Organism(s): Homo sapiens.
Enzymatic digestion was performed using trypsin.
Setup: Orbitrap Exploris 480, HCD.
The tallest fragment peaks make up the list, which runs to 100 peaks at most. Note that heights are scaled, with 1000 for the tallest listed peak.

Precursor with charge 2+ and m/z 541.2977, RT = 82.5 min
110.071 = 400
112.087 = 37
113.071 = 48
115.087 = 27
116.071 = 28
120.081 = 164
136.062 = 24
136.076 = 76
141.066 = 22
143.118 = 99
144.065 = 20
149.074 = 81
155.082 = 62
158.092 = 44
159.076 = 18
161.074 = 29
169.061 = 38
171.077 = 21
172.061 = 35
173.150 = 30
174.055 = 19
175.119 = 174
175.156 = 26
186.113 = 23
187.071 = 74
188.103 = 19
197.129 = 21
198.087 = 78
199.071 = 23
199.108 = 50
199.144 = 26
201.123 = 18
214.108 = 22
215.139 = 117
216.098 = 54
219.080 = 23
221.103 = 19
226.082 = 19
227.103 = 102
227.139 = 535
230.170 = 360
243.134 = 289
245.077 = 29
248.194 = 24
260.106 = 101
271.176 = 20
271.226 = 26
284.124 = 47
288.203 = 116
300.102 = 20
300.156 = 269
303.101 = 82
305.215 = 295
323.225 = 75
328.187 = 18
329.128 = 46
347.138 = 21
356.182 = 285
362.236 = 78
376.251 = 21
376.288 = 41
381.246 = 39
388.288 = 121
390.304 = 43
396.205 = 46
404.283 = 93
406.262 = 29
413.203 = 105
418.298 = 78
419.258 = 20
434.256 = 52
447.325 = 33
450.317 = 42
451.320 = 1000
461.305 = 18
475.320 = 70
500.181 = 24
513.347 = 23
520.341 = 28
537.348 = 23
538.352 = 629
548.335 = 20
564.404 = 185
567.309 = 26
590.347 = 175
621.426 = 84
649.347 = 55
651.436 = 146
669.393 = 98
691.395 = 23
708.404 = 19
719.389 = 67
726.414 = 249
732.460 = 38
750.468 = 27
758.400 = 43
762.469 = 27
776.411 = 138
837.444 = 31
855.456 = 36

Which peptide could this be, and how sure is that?
- (ac)-ALEGMSK(tmtpro), 98%

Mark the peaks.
{"199.144": "a2", "227.139": "b2", "300.156": "internal-LEG", "305.215": "intact tag", "328.187": "a3", "356.182": "b3", "413.203": "b4", "451.320": "y1", "520.341": "y2-H2O", "538.352": "y2", "669.393": "y3", "708.404": "y4-H2O", "726.414": "y4", "837.444": "y5-H2O", "855.456": "y5"}
Likely also present: (tmtpro)-GIDEGPEGLK(tmtpro), 3+, precursor 541.65. Ions: b2 475.320, y2 564.404, b3 590.347, y3 621.426, b4 719.389, y4 750.468, b5 776.411